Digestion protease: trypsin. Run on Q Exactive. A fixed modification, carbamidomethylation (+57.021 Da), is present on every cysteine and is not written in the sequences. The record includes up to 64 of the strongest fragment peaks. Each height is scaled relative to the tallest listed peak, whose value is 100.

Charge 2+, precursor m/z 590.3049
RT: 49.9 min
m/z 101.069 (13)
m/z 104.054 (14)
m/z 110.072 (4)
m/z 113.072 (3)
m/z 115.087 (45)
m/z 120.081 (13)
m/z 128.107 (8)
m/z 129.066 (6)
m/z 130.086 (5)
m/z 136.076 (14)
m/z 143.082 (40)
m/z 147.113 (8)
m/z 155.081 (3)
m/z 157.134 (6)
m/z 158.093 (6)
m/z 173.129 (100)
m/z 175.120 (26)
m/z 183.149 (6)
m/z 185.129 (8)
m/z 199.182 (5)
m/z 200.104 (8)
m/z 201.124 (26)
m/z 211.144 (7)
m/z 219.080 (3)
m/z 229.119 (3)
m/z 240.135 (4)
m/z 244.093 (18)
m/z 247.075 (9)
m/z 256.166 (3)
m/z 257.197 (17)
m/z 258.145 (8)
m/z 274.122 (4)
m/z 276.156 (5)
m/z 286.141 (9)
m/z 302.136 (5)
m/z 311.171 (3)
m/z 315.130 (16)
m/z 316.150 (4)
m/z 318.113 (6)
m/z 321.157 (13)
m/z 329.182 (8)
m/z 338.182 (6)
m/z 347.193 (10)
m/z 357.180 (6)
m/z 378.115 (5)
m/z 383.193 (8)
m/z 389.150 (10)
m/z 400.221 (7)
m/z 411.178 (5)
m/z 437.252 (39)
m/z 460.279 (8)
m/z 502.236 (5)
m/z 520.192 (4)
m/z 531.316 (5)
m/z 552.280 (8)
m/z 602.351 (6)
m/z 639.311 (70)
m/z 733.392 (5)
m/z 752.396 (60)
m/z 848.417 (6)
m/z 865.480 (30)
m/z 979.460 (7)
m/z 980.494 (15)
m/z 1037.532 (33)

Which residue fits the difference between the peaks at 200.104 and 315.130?
Difference 115.026, in line with aspartate (D) (residue mass 115.027).

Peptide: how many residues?
The peptide is 11 residues long.

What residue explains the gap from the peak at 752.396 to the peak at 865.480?
It works out to 113.084, which fits leucine or isoleucine (L/I) (residue mass 113.084).

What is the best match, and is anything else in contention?
AAGDLISDVYR 0.99

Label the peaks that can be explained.
a2+ 115.087
AG internal 129.066
immonium Y 136.076
b2+ 143.082
y1-NH3+ 158.093
y1+ 175.120
b3+ 200.104
DL internal 229.119
AGD internal 244.093
GDL internal 286.141
SDV internal 302.136
b4+ 315.130
ISD internal 316.150
y2-NH3+ 321.157
y2+ 338.182
AGDL internal 357.180
y3+ 437.252
y4+ 552.280
y5+ 639.311
y6+ 752.396
y7+ 865.480
y9+ 1037.532
Probable co-eluting peptide: TVMDMAALAEK/2 at m/z 590.29, with y1+ 147.113, b2+ 201.124, y2+ 276.156, y3+ 347.193, y4+ 460.279, y5+ 531.316, y6+ 602.351, y7+ 733.392, y8+ 848.417, y9+ 979.460